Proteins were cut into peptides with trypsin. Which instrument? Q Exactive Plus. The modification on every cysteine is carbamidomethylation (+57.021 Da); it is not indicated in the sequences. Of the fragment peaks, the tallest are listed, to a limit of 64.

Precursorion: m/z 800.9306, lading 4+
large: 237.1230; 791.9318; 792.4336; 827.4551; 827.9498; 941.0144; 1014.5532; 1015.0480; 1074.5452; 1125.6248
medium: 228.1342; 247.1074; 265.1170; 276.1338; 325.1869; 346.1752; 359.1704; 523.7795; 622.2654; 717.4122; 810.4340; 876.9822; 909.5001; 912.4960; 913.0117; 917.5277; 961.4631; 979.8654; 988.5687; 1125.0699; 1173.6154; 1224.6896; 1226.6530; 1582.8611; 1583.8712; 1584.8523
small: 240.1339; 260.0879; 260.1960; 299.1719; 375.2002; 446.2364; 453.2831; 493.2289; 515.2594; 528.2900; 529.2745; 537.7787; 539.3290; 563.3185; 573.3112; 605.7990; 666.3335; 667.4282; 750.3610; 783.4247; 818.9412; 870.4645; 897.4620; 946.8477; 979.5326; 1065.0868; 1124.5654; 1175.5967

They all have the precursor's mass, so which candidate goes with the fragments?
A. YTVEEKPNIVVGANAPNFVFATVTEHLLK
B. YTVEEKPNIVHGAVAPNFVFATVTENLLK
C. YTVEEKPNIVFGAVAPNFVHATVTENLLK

Answer C: YTVEEKPNIVFGAVAPNFVHATVTENLLK.

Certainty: 99%
Peak assignments: y14^2+ isotope (792.4336) | y14^2+ (791.9318) | y19^2+ isotope (1015.0480) | y15^2+ isotope (827.9498) | y15^2+ (827.4551) | y18^2+ (941.0144) | a2 (237.1230) | y10 (1125.6248) | y19^2+ (1014.5532) | b9 (1074.5452) | b2 (265.1170) | y14 isotope (1583.8712) | b10 (1173.6154) | y16^2+ (876.9822) | b3-18 (346.1752) | y14 (1582.8611) | y9 (988.5687) | int. FGA (276.1338) | y17^2+ (912.4960) | y8 (917.5277) | b8 (961.4631) | y11 (1224.6896) | b2-18 (247.1074) | int. NI (228.1342) | y27^3+ isotope (979.8654) | int. PNI (325.1869) | y6 (717.4122) | b5 (622.2654) | int. PNF (359.1704) | int. GAVA (299.1719) | y14^3+ (528.2900) | y14-17^2+ (783.4247) | int. PNFVHA (666.3335) | y10^2+ (563.3185) | y27^3+ (979.5326) | int. KPNI (453.2831) | b9^2+ (537.7787) | y15-17^2+ (818.9412) | b6 (750.3610) | y2 (260.1960) | b4 (493.2289) | int. VFGA (375.2002)